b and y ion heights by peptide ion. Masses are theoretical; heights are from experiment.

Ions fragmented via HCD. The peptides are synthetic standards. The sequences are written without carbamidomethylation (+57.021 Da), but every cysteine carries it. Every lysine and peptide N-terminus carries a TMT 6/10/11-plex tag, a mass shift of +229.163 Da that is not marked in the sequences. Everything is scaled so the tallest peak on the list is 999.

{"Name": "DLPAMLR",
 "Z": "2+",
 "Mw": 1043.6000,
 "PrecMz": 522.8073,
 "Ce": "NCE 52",
 "ms2": [[345.197, 999, "b1"], [175.119, 769, "y1"], [458.281, 719, "b2"], [626.371, 330, "b4"], [555.334, 260, "b3"], [700.417, 170, "y6"], [587.333, 100, "y5"], [288.203, 70, "y2"], [419.243, 40, "y3"], [490.281, 30, "y4"], [757.412, 20, "b5"]]}

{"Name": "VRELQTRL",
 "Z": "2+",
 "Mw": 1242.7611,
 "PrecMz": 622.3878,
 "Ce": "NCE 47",
 "ms2": [[329.239, 999, "b1"], [517.309, 932, "y4"], [614.382, 899, "b3"], [630.393, 500, "y5"], [428.266, 466, "b5^2+"], [727.466, 433, "b4"], [485.340, 366, "b2"], [556.841, 366, "b7^2+"], [288.203, 333, "y2"], [389.251, 300, "y3"], [759.436, 300, "y6"], [855.525, 300, "b5"], [915.537, 300, "y7"], [364.237, 200, "b4^2+"], [132.102, 166, "y1"], [458.272, 100, "y7^2+"]]}

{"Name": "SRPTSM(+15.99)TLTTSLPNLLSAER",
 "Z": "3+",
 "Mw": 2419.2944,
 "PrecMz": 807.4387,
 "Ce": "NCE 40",
 "ms2": [[899.495, 999, "y8"], [175.119, 390, "y1"], [1099.611, 210, "y10"], [802.442, 190, "y7"], [575.315, 180, "y5"], [1200.658, 150, "y11"], [462.231, 140, "y4"], [688.399, 140, "y6"], [1301.706, 140, "y12"], [1012.579, 130, "y9"], [560.305, 90, "b8^2+"], [610.829, 90, "b9^2+"], [704.869, 80, "b11^2+"], [503.763, 70, "b7^2+"], [1414.790, 70, "y13"], [450.251, 60, "y8^2+"], [661.353, 60, "b10^2+"], [375.199, 40, "y3"], [473.303, 40, "b2"], [761.411, 40, "b12^2+"], [304.162, 30, "y2"], [379.722, 30, "b5^2+"], [453.239, 30, "b6^2+"], [758.436, 30, "b5"], [317.202, 20, "b1"], [651.357, 20, "y12^2+"], [866.959, 20, "b14^2+"], [1119.603, 20, "b8"], [1515.838, 20, "y14"], [237.155, 10, "b2^2+"], [506.793, 10, "y9^2+"]]}